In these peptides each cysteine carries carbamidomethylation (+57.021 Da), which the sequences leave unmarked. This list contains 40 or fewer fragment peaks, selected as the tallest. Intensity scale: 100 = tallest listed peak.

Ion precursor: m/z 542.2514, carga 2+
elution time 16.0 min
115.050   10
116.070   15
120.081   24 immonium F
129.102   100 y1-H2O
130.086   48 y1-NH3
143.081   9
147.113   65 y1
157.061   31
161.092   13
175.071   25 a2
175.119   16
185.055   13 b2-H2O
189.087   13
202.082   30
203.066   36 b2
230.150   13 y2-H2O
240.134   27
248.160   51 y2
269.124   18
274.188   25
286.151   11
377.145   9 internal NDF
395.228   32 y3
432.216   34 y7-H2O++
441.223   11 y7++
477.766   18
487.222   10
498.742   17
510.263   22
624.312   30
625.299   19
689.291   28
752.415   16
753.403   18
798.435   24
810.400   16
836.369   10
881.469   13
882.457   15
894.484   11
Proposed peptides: {"SN(deam)EKNDFTK": "very likely", "SNEKN(deam)DFTK": "long shot"}
Theoretical neutral mass: 1082.4880 Da
Precursor error: +0.2 ppm
Bonds covered: 4 of 8
Source protein: Serine beta-lactamase-like protein LACTB, mitochondrial (LACTB, P83111)
Protein's organism: Homo sapiens
Order not shown by the fragments: S1-N2, E3-D6

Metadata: Sample species: Homo sapiens. Experimental condition: clinical group: histologically normal; time: adult; material: adrenal gland; extract: SDS-PAGE gel protein fractionation; method: gel fractionation, LTQ Orbitrap Elite; fraction: 13. The digesting enzyme was trypsin. Method used for fragmentation: HCD.